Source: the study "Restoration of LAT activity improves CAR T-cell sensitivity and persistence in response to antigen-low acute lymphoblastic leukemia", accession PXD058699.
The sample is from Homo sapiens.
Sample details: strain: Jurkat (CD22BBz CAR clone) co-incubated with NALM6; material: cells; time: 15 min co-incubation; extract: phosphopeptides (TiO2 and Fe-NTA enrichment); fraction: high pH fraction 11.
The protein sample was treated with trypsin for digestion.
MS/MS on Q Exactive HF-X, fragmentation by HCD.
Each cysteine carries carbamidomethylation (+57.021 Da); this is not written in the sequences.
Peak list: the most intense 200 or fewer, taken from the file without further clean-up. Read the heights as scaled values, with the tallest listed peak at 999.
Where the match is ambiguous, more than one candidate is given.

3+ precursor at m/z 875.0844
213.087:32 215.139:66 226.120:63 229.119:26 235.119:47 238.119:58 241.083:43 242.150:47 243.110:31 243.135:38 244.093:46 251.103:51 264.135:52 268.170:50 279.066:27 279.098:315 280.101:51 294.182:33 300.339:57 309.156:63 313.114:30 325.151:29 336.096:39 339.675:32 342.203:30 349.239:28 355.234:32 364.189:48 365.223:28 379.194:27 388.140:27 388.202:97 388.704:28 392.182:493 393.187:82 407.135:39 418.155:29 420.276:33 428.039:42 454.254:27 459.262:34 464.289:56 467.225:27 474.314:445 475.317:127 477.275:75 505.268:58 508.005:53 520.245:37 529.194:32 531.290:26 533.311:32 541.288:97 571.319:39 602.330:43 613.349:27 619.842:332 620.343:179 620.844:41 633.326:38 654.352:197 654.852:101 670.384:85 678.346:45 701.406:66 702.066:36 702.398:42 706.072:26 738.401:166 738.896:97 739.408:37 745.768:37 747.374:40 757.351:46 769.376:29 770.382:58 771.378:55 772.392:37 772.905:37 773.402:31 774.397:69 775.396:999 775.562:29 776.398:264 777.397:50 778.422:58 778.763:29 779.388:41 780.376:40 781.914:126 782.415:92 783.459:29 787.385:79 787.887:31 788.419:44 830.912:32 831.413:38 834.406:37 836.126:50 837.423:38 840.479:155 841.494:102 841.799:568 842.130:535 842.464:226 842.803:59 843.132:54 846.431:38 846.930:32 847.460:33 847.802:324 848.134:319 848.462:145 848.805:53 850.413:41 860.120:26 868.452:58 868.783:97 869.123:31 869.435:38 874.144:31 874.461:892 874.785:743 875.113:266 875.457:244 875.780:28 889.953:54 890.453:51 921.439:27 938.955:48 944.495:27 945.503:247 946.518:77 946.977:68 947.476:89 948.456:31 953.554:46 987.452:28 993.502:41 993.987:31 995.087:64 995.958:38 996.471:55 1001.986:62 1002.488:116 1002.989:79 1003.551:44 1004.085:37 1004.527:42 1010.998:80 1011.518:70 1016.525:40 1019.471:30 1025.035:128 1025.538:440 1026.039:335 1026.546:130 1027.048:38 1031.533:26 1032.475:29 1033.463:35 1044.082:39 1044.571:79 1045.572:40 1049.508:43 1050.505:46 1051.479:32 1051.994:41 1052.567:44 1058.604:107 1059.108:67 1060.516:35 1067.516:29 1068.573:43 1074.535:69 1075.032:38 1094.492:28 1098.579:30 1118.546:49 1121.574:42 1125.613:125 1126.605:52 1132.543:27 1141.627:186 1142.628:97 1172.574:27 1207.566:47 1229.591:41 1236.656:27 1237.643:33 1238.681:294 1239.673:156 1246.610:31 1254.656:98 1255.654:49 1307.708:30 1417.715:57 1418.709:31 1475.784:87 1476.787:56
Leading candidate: YDLIQNSESPAS[+79.9663]PPVAVPHSWSR[+6.0201]
Conf.: almost certain
Modifications: phosphorylation on S12 and a heavy SILAC label on R23 | Monoisotopic mass: 2622.2211 Da | Error: +3.9 ppm | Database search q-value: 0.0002 | From protein: Trinucleotide repeat-containing gene 6C protein (TNRC6C, Q9HCJ0) | Location: 1554-1576 | Taxon: Homo sapiens
Annotated peaks:
int DL: 229.119
int PH: 235.119
int IQ: 242.150
int QN: 243.110
a2: 251.103
y2: 268.170
b2: 279.098
b2 13C: 280.101
int PPV: 294.182
int PAS[+79.9663]: 336.096
y5^2+: 339.675
int DLI: 342.203
int LIQ: 355.234
a3: 364.189
y6-H2O^2+: 379.194
y6^2+: 388.202
y6^2+ 13C: 388.704
b3: 392.182
b3 13C: 393.187
int NSES: 418.155
y3: 454.254
int PPVAV: 464.289
a4: 477.275
b4: 505.268
y4: 541.288
y10^2+: 571.319
y11^2+: 619.842
y11^2+ 13C: 620.343
y11^2+ 13C2: 620.844
b5: 633.326
y12-H3PO4^2+: 654.352
y12-H3PO4^2+ 13C: 654.852
y5: 678.346
y14-H3PO4^2+: 738.401
y14-H3PO4^2+ 13C: 738.896
b6: 747.374
y6: 775.396
y6 13C: 776.398
y6 13C2: 777.397
y15-H3PO4^2+: 781.914
y15-H3PO4^2+ 13C: 782.415
y14^2+: 787.385
y14^2+ 13C: 787.887
y15^2+: 830.912
y15^2+ 13C: 831.413
b7: 834.406
y16-H3PO4^2+: 846.431
y16-H3PO4^2+ 13C: 846.930
y17-H3PO4^2+: 889.953
y17-H3PO4^2+ 13C: 890.453
y8: 945.503
y18-H3PO4^2+: 946.977
y18-H3PO4^2+ 13C: 947.476
y18-NH3^2+: 987.452
y18^2+: 995.958
y19-H3PO4^2+: 1010.998
b9-H2O: 1032.475
b9-NH3: 1033.463
y9: 1044.571
y9 13C: 1045.572
y19-NH3^2+: 1051.479
y10: 1141.627
y10 13C: 1142.628
y11: 1238.681
y12-H3PO4: 1307.708
y14-H3PO4: 1475.784
y14-H3PO4 13C: 1476.787